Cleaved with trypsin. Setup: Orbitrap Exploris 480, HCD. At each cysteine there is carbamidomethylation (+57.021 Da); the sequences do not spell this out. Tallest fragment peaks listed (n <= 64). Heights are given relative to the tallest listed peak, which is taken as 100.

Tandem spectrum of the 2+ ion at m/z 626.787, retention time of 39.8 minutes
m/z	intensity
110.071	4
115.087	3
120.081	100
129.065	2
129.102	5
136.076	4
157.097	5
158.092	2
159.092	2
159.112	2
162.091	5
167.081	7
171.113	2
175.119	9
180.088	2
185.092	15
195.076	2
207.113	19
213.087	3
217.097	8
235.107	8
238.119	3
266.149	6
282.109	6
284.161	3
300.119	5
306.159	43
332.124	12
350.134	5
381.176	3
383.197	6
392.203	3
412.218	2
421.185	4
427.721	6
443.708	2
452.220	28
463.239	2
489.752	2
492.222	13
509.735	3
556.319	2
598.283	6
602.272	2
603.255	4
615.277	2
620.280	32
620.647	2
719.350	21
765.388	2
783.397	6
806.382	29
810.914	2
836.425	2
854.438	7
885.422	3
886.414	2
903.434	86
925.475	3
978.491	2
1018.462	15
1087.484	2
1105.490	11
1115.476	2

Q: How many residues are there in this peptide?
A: 11 residues in total.

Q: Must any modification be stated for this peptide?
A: No, there is none to report.

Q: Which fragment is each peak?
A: Imm-F = 120.081, int PS-CO = 157.097, y1-NH3 = 158.092, int PS-H2O = 167.081, y1 = 175.119, int PS = 185.092, a2 = 207.113, int DP = 213.087, b2-H2O = 217.097, b2 = 235.107, int PSV-H2O = 266.149, int SDP-H2O = 282.109, int PSV = 284.161, int SDP = 300.119, y2 = 306.159, b3-H2O = 332.124, b3 = 350.134, int PSVQ = 412.218, y3 = 421.185, y8-NH3++ = 443.708, y8++ = 452.220, y4 = 492.222, y9++ = 509.735, int PSVQAD = 598.283, y5-H2O = 602.272, y5-NH3 = 603.255, b6-H2O = 615.277, y5 = 620.280, y6 = 719.350, y7 = 806.382, y8-H2O = 885.422, y8-NH3 = 886.414, y8 = 903.434, y9 = 1018.462, y10-H2O = 1087.484, y10 = 1105.490

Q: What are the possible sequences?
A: FSDPSVQADMR (very high)

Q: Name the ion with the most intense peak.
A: m/z 120.081 is Imm-F: the immonium ion of phenylalanine.

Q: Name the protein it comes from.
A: (rape) hypothetical protein (DARMORV10_A03P37690.1, A0A816VPT6, Brassica napus), residues 1182 to 1192 (shared; other genes: 3).

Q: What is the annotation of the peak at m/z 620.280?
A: m/z 620.280 is assigned as y5, that is, the last 5 residues (QADMR), charge 1+.

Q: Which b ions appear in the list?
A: b2 and b3.